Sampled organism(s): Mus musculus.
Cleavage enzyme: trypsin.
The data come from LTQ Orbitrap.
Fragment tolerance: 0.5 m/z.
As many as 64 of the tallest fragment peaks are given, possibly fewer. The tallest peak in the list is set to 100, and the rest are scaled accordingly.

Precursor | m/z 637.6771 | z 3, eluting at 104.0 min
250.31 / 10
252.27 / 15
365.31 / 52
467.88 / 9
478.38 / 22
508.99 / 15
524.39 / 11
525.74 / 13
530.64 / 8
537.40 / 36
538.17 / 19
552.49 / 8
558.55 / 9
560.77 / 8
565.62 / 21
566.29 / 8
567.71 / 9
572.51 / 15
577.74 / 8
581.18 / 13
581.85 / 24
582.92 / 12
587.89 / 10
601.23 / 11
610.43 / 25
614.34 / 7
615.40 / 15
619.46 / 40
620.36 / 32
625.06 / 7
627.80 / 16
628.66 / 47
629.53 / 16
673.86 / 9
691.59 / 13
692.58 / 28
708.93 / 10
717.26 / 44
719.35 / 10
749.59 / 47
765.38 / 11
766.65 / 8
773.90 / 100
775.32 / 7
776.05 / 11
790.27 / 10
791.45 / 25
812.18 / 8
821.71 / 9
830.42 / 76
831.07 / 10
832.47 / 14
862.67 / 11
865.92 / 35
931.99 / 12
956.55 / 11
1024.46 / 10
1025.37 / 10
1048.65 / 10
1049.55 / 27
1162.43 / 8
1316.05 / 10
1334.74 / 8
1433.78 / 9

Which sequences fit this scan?
QESGYLIEEIGDVLLAR(+6.02)
Posterior probability: 0.99
Lower-ranked matches: none found

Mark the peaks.
y2 at 252.27; y3 at 365.31; y4 at 478.38; y10^2 at 560.77; b10^2 at 581.85; b11^2 at 610.43; y12^2 at 673.86; y6 at 692.58; b13^2 at 717.26; y7 at 749.59; b14^2 at 773.90; b7 at 791.45; b15-H2O^2 at 821.71; b15^2 at 830.42; y8 at 862.67; b16^2 at 865.92; b9 at 1049.55; b12 at 1334.74; b13 at 1433.78

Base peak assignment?
Peak at m/z 773.90, assigned b14^2: the first 14 residues (QESGYLIEEIGDVL), charge 2+.

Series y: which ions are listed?
y2, y3, y4, y6, y7, y8, y10 and y12.

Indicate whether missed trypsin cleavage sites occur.
Count: 0.

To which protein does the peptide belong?
Rho guanine nucleotide exchange factor 1 (Arhgef1, Q61210), residues 482 to 498.